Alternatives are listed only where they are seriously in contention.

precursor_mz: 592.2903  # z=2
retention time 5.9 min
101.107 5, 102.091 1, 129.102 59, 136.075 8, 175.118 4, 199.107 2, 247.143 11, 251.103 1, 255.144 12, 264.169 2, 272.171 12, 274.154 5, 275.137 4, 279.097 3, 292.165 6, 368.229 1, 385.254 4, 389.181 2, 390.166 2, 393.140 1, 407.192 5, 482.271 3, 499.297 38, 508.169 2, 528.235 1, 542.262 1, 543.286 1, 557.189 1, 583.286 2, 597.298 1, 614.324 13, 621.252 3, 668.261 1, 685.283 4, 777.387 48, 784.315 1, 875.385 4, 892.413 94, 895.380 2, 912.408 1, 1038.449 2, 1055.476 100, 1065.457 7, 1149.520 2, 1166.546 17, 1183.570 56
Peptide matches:
1) KYDYDNLPR [0.99]
Mods: none
Chemical formula: C53H78N14O17
Calculated monoisotopic mass: 1182.5669 Da
Error: -0.8 ppm
Intensity explained: 81%
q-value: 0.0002
Observed mass: 1182.566 Da
Stretches of unproven order: none
Peaks accounted for:
y1	175.118
y2	272.171
y3	385.254
y4	499.297
y5	614.324
y6	777.387
y7	892.413
y8	1055.476
b2	292.165
b3	407.192
b5	685.283
b7	912.408
y2-NH3	255.144
y3-NH3	368.229
y4-NH3	482.271
y5-NH3	597.298
y7-NH3	875.385
y8-NH3	1038.449
b2-H2O	274.154
b2-NH3	275.137
b3-H2O	389.181
b3-NH3	390.166
b5-NH3	668.261
b7-NH3	895.380
a1	101.107
a2	264.169
p-H2O^2	583.286
p	1183.570
internal-YD-CO	251.103
internal-YD	279.097
internal-YDN	393.140
internal-DYDN	508.169
internal-YDYD	557.189
immonium Y	136.075

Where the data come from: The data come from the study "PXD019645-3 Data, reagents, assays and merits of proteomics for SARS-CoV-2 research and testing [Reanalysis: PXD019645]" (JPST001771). Conditions of this sample: material: cells. Proteolysis was carried out with trypsin. Tandem mass spectra were obtained on Orbitrap Fusion Lumos.